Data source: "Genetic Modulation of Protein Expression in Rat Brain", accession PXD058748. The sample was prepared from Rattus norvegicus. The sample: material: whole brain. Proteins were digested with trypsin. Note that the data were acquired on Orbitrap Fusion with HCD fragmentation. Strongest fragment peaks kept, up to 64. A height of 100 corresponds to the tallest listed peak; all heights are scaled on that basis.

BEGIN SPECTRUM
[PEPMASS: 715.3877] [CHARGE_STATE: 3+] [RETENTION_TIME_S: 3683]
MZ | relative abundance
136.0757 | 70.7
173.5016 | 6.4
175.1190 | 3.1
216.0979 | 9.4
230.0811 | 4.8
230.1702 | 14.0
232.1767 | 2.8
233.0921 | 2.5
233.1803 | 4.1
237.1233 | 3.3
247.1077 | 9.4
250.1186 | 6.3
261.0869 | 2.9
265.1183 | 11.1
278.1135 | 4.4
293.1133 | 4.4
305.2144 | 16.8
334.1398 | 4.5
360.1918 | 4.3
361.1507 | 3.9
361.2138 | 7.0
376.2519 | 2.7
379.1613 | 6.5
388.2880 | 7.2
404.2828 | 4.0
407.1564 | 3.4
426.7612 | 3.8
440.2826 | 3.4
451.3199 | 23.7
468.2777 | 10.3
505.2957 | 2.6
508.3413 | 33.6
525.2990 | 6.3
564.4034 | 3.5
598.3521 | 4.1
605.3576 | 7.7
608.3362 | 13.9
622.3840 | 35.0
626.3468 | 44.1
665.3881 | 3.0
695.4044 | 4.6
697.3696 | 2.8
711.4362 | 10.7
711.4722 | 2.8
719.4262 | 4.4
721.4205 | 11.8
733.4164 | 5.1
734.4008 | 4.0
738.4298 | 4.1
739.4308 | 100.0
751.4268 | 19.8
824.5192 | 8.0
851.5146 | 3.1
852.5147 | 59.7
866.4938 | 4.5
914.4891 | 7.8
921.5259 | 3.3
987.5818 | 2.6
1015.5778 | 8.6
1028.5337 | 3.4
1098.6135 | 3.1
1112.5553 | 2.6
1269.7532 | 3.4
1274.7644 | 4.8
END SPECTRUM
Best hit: [TMTpro]-YGTLIYTNYENGK[TMTpro], 0.99
Elemental formula: C86[13C]14H152N18[15N]4O29
Calculated mass: 2143.1447 Da
Precursor mass error: -1.6 ppm
Share of listed intensity explained: 83%
Bonds covered: 12 of 12
From protein: Glutathione S-transferase P (Gstp1, P04906)
Residues: 104-116
Taxon: Rattus norvegicus
Precursor neutral mass: 2143.141 Da
Order not shown by the fragments: none
Fragment matches: 739.43 is b4; 136.08 is imm Y; 852.51 is b5; 626.35 is b3; 622.38 is y3; 508.34 is y2; 451.32 is y1; 751.43 is y4; 305.21 is intact tag; 608.34 is b3-H2O; 721.42 is b4-H2O; 265.12 is int. YT; 711.44 is a4; 468.28 is b1; 247.11 is int. YT-H2O; 216.10 is int. TN; 1015.58 is b6; 824.52 is a5; 914.49 is y5; 605.36 is y3-NH3; 379.16 is int. YTN; 525.30 is b2; 250.12 is int. NY-CO; 733.42 is y4-H2O; 293.11 is int. YE; 278.11 is int. NY; 598.35 is a3; 734.40 is y4-NH3; 361.15 is int. YTN-H2O; 440.28 is a1; 407.16 is int. NYE; 1028.53 is y6; 237.12 is int. YT-CO; 1098.61 is b7-H2O; 1112.56 is y7-NH3; 987.58 is a6